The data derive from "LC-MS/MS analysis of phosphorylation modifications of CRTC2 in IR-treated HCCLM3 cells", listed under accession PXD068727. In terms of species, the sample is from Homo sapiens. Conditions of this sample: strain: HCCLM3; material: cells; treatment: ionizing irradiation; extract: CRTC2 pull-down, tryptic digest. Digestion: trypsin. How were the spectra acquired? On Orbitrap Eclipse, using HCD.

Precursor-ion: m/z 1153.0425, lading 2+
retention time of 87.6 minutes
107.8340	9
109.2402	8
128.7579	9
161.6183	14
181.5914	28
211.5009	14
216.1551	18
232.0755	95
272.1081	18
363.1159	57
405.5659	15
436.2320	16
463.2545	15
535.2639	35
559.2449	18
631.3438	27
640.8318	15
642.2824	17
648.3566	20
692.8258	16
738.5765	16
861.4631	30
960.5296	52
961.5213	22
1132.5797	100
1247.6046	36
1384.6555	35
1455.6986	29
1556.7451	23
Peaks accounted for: 535.2639 (y4) | 648.3566 (y5 +I) | 861.4631 (y7 +NV) | 960.5296 (y8 +V) | 1132.5797 (y10 +GD) | 1247.6046 (y11 +D) | 1384.6555 (y12 +H) | 1455.6986 (y13 +A) | 1556.7451 (y14 +T) | 232.0755 (b2 +AC[+57.0215]) | 363.1159 (b3 +M) | 559.2449 (b5-H2O)
Best match: AC[+57.0215]MLTTATAHDGDVNVISWSR - 0.99
Mods: carbamidomethylation on C2
Calculated monoisotopic mass: 2304.0627 Da
Error: +3.4 ppm
Explained intensity: 66%
Backbone bonds with an ion: 11 of 20
Protein match: Glutamate-rich WD repeat-containing protein 1 (GRWD1, Q9BQ67)